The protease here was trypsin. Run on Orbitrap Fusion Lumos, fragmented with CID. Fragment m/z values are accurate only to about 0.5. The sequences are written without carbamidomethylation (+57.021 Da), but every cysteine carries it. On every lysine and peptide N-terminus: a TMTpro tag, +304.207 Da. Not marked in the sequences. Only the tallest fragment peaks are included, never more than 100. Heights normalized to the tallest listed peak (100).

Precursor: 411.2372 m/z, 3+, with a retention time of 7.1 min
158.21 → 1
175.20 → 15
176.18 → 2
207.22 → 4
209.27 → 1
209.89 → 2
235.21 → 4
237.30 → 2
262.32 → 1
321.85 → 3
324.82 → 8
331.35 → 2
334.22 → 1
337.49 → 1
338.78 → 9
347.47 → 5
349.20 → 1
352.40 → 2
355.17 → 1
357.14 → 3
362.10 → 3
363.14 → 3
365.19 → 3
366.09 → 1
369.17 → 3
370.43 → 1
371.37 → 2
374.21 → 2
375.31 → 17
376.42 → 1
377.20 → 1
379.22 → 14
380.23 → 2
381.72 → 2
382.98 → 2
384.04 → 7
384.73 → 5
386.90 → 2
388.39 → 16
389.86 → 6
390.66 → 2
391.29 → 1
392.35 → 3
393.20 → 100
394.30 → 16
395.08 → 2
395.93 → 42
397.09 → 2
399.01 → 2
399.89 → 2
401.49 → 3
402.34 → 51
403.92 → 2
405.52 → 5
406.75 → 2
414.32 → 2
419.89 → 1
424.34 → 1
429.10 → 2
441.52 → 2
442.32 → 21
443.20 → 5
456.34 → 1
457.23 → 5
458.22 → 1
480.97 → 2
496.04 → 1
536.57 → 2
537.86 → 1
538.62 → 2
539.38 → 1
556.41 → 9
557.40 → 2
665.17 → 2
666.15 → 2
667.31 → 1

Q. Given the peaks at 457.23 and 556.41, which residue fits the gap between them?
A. The gap comes to 99.18. The residue that fits is valine (V), residue mass 99.07.

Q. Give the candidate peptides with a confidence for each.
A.
1) HPHVANPR | 95%

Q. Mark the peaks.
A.
| m/z | ion |
|---|---|
| 175.20 | y1 |
| 338.78 | b3^2 or y6-NH3^2 |
| 379.22 | b4-H2O^2 |
| 388.39 | b4^2 |
| 395.93 | y7^2 |
| 442.32 | b1 |
| 443.20 | b1 M+1 |
| 457.23 | y4 |
| 458.22 | y4 M+1 |
| 480.97 | b6^2 |
| 556.41 | y5 |
| 557.40 | y5 M+1 |

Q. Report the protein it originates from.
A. PCI domain-containing protein 2 (PCID2, Q5JVF3), residues 33 to 40.

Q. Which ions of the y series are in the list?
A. y1, y4, y5 and y7.